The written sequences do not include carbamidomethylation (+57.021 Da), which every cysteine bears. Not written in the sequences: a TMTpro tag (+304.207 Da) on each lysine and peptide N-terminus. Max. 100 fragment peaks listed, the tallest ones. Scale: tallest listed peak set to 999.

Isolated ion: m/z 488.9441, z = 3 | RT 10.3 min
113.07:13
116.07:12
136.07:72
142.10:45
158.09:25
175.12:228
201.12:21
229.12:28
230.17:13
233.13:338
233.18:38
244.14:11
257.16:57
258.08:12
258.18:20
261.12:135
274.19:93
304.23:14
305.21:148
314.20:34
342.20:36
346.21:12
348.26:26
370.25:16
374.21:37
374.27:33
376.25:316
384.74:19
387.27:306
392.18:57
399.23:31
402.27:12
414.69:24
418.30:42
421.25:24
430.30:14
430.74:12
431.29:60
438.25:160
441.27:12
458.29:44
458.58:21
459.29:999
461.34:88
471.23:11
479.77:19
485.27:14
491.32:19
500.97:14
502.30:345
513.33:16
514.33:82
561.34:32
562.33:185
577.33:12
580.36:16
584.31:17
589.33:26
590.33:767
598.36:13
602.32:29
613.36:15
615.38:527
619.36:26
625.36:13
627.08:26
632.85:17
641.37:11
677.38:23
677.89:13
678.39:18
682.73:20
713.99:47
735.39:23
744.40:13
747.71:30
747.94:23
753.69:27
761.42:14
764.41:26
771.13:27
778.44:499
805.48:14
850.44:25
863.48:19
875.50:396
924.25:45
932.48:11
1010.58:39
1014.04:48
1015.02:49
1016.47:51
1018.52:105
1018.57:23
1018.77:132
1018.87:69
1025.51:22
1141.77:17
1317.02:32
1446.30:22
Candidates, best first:
  PGMPYLDIVR	99%
Modified residues: only the fixed ones
Elemental formula: C61[13C]7H110N14[15N]2O17S
Mass error: -1.8 ppm
Share of listed intensity explained: 71%
Cleavages seen: 9 of 9
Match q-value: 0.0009
From protein: Delta-aminolevulinic acid dehydratase (ALAD, P13716)
Order not fixed by the main ion series: none
Fragment matches:
- y1, 175.12
- y2, 274.19
- y3, 387.27
- y4, 502.30
- y5, 615.38
- y6, 778.44
- y7, 875.50
- y7++, 438.25
- b1, 402.27
- b2, 459.29
- b3, 590.33
- b5, 850.44
- y1-NH3, 158.09
- y2-NH3, 257.16
- y4-NH3, 485.27
- y5-NH3, 598.36
- y6-NH3, 761.42
- a1, 374.27
- a2, 431.29
- a3, 562.33
- int LD-CO, 201.12
- int LD, 229.12
- int PY-CO, 233.13
- int PY, 261.12
- int LDI, 342.20
- int PYL, 374.21
- int YLD, 392.18
- int LDIV, 441.27
- int PYLDI, 602.32
- imm. Y, 136.07
- tag ion, 305.21

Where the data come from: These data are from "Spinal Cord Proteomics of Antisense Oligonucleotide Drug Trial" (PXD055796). Material from Homo sapiens was analysed. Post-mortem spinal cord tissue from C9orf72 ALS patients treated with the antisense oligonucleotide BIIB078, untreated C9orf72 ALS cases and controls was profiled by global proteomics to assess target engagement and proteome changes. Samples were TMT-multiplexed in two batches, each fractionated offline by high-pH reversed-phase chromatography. Recorded for this sample: run type: fraction series; material: spinal cord tissue; extract: high-pH reversed-phase peptide fraction; fraction: 06. The sample was digested using trypsin. Setup: Orbitrap Astral, HCD.